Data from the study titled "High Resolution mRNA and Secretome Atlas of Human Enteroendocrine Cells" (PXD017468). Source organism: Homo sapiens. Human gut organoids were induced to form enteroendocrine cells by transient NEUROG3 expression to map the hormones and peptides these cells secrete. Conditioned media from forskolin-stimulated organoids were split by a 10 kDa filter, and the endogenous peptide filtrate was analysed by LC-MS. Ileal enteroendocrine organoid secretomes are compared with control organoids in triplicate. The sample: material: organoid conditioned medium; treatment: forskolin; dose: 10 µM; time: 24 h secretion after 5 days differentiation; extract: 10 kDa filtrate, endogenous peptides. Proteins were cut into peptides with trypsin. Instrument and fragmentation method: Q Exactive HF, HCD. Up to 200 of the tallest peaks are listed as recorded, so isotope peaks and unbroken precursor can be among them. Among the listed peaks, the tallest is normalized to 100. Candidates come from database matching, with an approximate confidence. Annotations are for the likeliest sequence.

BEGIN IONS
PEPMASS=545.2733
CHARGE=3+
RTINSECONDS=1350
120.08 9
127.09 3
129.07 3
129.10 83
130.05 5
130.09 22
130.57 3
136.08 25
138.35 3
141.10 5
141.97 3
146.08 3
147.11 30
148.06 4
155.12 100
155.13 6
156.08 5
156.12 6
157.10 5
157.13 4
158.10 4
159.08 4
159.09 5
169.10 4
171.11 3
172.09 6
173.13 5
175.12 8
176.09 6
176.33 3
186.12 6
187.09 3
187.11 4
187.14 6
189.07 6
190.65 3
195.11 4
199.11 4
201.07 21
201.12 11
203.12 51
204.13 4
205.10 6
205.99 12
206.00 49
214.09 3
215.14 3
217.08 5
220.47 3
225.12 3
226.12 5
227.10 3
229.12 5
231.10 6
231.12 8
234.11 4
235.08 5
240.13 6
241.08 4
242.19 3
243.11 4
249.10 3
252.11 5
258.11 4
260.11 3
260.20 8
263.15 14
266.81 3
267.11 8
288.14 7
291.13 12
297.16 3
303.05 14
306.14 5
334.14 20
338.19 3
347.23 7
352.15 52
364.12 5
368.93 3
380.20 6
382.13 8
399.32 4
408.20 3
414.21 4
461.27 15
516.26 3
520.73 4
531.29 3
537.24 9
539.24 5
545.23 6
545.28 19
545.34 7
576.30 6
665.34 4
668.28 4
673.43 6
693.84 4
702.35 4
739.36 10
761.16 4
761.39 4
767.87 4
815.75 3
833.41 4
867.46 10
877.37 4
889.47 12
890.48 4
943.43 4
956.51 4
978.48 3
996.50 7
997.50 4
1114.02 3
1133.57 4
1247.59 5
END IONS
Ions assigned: y1 +K at 147.11, y2 +L at 260.20, y3 +S at 347.23, y4 +N at 461.27, y5 +D at 576.30, y6 +Y at 739.36, y7 +K at 867.46, y8 +E at 996.50, y9 +H at 1133.57, y12 2+ +GVN at 702.35, y13 2+ +M at 767.87, b2 +VM at 231.12, b3 +G at 288.14, y1-H2O at 129.10, y1-NH3 at 130.09, y2-H2O at 242.19, y8-H2O at 978.48, y12-NH3 2+ at 693.84, a2 at 203.12, int. GVNH at 408.20, immonium Y at 136.08, a2 isotope at 204.13, y8 isotope at 997.50
Rank 1: VMGVNHEKYDNSLK, 99%
Modifications: none; Theoretical neutral mass: 1632.7930 Da; Precursor error: +3.1 ppm; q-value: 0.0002; Protein: Glyceraldehyde-3-phosphate dehydrogenase (GAPDH, P04406); Position in protein: 132-145; Species: Homo sapiens; Specificity: one end was not made by the enzyme; Stretches of unproven order: V4-N5